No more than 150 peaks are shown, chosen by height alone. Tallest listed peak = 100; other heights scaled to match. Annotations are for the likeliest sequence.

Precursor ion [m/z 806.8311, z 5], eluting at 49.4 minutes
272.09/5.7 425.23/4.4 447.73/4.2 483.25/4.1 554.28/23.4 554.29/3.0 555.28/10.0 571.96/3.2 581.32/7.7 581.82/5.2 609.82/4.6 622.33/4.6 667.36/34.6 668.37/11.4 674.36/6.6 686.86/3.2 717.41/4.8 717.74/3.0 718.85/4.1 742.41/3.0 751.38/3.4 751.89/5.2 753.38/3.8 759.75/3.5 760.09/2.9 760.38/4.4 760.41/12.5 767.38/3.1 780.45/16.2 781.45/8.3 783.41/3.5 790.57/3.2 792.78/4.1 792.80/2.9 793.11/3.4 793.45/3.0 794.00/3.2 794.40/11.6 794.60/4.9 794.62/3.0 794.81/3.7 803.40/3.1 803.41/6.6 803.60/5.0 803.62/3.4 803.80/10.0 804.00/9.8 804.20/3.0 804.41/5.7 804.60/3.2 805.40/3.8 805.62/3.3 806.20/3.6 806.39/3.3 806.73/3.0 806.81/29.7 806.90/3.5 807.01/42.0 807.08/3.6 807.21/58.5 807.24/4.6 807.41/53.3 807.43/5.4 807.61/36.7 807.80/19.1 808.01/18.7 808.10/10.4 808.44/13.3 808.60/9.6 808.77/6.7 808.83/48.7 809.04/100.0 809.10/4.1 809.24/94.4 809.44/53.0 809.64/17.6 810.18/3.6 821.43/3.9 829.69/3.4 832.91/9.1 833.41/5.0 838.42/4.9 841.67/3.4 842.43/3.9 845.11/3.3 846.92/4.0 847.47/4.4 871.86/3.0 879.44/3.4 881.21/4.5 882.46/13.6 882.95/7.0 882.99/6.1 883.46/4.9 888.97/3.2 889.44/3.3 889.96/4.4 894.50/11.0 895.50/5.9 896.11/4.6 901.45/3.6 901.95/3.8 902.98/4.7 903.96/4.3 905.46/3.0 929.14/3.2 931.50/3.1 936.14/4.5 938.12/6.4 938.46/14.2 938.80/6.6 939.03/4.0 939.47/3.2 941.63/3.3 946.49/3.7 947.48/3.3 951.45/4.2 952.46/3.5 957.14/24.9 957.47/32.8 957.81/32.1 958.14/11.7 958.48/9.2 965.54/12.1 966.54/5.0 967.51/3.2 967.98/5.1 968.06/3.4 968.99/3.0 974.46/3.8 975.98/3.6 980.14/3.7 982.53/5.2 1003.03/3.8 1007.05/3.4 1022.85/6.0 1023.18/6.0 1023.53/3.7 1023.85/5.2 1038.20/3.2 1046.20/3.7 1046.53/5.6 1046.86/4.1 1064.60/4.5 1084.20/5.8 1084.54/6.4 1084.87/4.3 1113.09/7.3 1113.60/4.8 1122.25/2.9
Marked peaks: y3 +HLR (425.23) | y4 +E (554.28) | y5 +I (667.36) | y6 +L (780.45) | y7 +N (894.50) | y8 +A (965.54) | b3 +AAE (272.09) | b26+++ (938.46) | b27+++ +G (957.47) | y15++ or b15-H2O++ (809.64) | y5 iso1 (668.37) | y6 iso1 (781.45) | y7 iso1 (895.50) | y8 iso1 (966.54)
Candidate: AAEIKNGRLAM[Oxidation]IGM[Oxidation]FGLEVQNHVTAQGPVANLIEHLR [highly likely]
Modified residues: oxidation on M11 and oxidation on M14 | Mass error: +3.7 ppm | Matched intensity: 14% | Bond coverage: 9 of 36 | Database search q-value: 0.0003 | Measured neutral mass: 4029.119 Da | Order not fixed by the main ion series: A1-E3, I4-Q26, P28-V29, H35-R37

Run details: Sample: Euglena gracilis. Guanidine lysis, reduction/alkylation, methanol/chloroform precipitation, Trypsin/Lys-C digestion; K-epsilon-GG peptide immunoaffinity enrichment; nanoElute 2 LC with timsTOF HT, 60 min DDA, FragPipe search. Protein digestion was performed with trypsin. Fragment tolerance: 0.5 m/z.